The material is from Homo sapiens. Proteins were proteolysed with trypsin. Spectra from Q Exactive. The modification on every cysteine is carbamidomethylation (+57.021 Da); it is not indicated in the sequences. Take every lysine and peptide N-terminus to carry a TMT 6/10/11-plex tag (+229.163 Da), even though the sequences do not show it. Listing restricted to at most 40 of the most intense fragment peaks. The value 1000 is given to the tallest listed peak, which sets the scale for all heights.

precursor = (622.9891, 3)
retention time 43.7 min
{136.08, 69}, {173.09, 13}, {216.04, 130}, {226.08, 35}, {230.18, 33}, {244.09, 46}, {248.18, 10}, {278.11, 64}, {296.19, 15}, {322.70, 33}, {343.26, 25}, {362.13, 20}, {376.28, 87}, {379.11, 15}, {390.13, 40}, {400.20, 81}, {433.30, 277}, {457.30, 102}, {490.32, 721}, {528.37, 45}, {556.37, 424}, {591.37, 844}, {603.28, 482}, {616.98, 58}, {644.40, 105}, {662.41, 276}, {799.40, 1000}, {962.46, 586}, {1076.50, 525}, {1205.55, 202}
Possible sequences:
1) INVY[Phospho]YNEATGGK | 99%
Modified residues: phosphorylation on Y4; Formula: C75[13C]8H130N17[15N]2O27P; Theoretical neutral mass: 1865.9330 Da; Precursor mass error: +6.7 ppm; Share of listed intensity explained: 89%; Cleavages seen: 11 of 11; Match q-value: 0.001; Organism: Homo sapiens; Precursor neutral mass: 1865.945 Da; Order taken from the database: none
Annotated peaks: b4 (799.40) | y4 (591.37) | y3 (490.32) | b5 (962.46) | b6 (1076.50) | b3 (556.37) | y2 (433.30) | y5 (662.41) | b7 (1205.55) | Imm-Y(ph) (216.04) | y5-H2O (644.40) | b2 (457.30) | y1 (376.28) | Imm-Y (136.08) | int(YN) (278.11) | p-H2O+++ (616.98) | int(NE) (244.09) | a3 (528.37) | int(NE-H2O) (226.08) | y5-H2O++ (322.70) | b1 (343.26) | y4++ (296.19) | int(AT) (173.09)